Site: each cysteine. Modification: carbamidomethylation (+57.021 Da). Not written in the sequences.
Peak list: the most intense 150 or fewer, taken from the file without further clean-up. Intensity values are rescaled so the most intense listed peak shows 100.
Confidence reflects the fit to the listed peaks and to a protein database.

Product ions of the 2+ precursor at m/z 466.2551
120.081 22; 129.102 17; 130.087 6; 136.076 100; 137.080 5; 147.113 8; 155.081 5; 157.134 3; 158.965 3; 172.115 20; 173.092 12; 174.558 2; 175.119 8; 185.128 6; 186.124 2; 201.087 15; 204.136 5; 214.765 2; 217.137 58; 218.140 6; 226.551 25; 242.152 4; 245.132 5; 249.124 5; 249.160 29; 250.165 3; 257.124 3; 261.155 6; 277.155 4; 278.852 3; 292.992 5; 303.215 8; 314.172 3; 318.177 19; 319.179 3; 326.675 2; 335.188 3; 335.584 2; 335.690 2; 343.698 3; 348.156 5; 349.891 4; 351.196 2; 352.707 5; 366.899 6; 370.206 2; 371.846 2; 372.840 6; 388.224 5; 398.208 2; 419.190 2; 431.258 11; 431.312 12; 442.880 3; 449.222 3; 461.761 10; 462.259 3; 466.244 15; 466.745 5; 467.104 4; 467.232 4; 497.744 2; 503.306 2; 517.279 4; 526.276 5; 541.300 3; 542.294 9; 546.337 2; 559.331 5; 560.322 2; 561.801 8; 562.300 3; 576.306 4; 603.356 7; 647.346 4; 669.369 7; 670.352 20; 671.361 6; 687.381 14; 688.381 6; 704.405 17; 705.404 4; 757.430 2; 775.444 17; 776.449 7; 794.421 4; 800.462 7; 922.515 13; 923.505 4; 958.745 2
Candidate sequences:
- MIQQLGGGK 0.99
Modifications: none
Elemental formula: C39H70N12O12S
Precursor mass error: -0.0 ppm
Explained intensity: 29%
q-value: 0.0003
Observed mass: 930.496 Da
Residues the ladder does not order: none
Assigned peaks: 129.102 [y1-18]; 130.087 [y1-17]; 147.113 [y1]; 186.124 [y2-18]; 204.136 [y2]; 217.137 [a2]; 218.140 [a2+i]; 245.132 [b2]; 261.155 [y3]; 318.177 [y4]; 319.179 [y4+i]; 370.206 [int IQQ]; 431.258 [y5]; 542.294 [y6-17]; 559.331 [y6]; 670.352 [y7-17]; 671.361 [y7-17+i]; 687.381 [y7]; 688.381 [y7+i]; 800.462 [y8]
Apparently also in the isolation window: YLAEFATGDKRK, 3+, precursor 466.92. Ions: 277.155 [b2]; 303.215 [y2]; 431.312 [y3]; 546.337 [y4]; 603.356 [y5]; 704.405 [y6]; 775.444 [y7]; 922.515 [y8]

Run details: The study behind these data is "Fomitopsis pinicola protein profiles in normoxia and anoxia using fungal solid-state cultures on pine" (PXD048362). The sample was sourced from Fomitopsis pinicola. Peptides were generated by digestion with trypsin. Spectra from Orbitrap Exploris 480.